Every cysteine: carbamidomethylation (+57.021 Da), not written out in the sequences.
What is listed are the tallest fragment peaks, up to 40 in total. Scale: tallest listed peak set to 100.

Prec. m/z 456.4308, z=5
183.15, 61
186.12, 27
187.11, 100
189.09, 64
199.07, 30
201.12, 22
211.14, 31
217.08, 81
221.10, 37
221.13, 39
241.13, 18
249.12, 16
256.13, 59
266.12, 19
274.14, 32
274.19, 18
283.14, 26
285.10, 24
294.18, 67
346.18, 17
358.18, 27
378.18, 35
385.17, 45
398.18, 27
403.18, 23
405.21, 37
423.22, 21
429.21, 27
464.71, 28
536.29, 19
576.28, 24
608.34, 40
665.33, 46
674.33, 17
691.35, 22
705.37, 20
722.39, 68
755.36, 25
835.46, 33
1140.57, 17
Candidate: SVSELPIM[+15.9949]HQDW[+3.9949]LNGKEFK (confidence 80%)
Neutral mass: 2277.118 Da
Annotated peaks: y2 at 294.18 | y3 at 423.22 | y5 at 608.34 | y6 at 722.39 | y7 at 835.46 | y9 at 1140.57 | b2 at 187.11 | b3 at 274.14 | b4 at 403.18 | y3-18 at 405.21 | y6-17 at 705.37 | b3-18 at 256.13 | b4-18 at 385.17 | LP-28 internal at 183.15 | GK internal at 186.12 | SE-28 internal at 189.09 | SE-18 internal at 199.07 | LP internal at 211.14 | SE internal at 217.08 | HQ internal at 266.12 | M[+15.9949]H internal at 285.10 | PIM[+15.9949] internal at 358.18 | NGKE internal at 429.21

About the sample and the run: Peptides were produced with trypsin as the protease. Instrument and fragmentation method: Q Exactive, HCD.